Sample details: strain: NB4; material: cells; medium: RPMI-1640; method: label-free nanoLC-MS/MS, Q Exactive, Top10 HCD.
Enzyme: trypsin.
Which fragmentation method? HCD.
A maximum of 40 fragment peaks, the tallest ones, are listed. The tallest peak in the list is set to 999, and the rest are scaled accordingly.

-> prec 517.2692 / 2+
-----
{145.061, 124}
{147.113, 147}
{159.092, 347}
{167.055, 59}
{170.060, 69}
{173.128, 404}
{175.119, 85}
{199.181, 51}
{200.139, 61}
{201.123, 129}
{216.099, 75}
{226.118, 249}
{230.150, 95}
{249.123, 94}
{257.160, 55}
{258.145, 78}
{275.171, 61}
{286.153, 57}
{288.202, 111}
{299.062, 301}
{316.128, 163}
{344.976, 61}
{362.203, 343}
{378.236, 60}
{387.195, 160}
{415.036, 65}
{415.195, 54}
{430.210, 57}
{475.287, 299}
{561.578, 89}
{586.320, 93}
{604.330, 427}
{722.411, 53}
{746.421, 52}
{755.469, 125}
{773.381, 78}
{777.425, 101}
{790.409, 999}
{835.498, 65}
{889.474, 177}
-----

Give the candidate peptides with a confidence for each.
#1 (carb)-TVWEISQK | 0.99

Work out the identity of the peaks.
145.061: b1
147.113: y1
159.092: Imm-W
173.128: internal-IS-CO
201.123: internal-IS
216.099: internal-SQ
226.118: b2-H2O
257.160: y2-H2O
258.145: y2-NH3
275.171: y2
286.153: internal-VW
316.128: internal-WE
362.203: y3
387.195: y6-NH3 2+
415.195: internal-VWE
430.210: b3
475.287: y4
586.320: y5-H2O
604.330: y5
773.381: y6-NH3
790.409: y6
889.474: y7

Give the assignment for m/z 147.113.
m/z 147.113 is identified as y1, representing the last residue (K), charge 1+.

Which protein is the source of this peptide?
Ribonucleoside-diphosphate reductase large subunit (RRM1, P23921), residues 682 to 689.

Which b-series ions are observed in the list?
b1 and b3.